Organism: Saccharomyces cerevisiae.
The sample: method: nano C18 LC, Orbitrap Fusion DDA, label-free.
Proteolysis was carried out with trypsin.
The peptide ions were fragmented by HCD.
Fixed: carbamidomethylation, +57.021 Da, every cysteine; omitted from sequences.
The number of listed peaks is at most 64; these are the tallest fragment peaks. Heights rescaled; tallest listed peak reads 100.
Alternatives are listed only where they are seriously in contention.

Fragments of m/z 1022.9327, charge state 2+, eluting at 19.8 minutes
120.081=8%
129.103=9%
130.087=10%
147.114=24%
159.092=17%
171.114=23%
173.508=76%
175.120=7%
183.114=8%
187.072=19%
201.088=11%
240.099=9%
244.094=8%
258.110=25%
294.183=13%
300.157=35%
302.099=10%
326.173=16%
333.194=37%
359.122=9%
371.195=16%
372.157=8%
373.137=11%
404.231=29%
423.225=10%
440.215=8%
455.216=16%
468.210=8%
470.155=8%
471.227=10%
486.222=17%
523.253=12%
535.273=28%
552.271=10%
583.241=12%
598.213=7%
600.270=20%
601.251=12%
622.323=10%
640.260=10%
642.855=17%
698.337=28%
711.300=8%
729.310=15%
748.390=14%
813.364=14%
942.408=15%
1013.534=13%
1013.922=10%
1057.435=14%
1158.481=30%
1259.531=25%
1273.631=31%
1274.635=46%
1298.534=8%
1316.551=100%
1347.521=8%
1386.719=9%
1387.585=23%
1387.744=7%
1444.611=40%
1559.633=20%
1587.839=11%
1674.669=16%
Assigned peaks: 147.114 y1 +K, 333.194 y2 +W, 404.231 y3 +A, 535.273 y4 +M, 698.337 y5 +Y, 813.364 y6 +D, 942.408 y7 +E, 1057.435 y8 +D, 1158.481 y9 +T, 1259.531 y10 +T, 1316.551 y11 +G, 1387.585 y12 +A, 1444.611 y13 +G, 1559.633 y14 +D, 1674.669 y15 +D, 171.114 b2 +LG, 300.157 b3 +E, 371.195 b4 +A, 486.222 b5 +D, 601.251 b6 +D, 729.310 b8 +GA, 1347.521 b14, 129.103 y1-H2O, 130.087 y1-NH3, 1298.534 y11-H2O, 468.210 b5-H2O, 583.241 b6-H2O, 640.260 b7-H2O, 711.300 b8-H2O, 1013.922 p-H2O 2+, 187.072 int(GE), 201.088 int(EA), 240.099 int(GEA-H2O), 244.094 int(DGA), 258.110 int(GEA), 302.099 int(ADD), 359.122 int(ADDG), 373.137 int(GEAD), 159.092 immonium W
Peptide call: LGEADDGAGTTDEDYMAWK 99%
Theoretical neutral mass: 2043.8368 Da | Mass error: +6.9 ppm | Share of listed intensity explained: 66% | Bond coverage: 17 of 18 | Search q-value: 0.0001 | From protein: NADPH--cytochrome P450 reductase (NCP1, P16603) | Location: 182-200 | Protein's organism: Saccharomyces cerevisiae | Order not fixed by the main ion series: L1-G2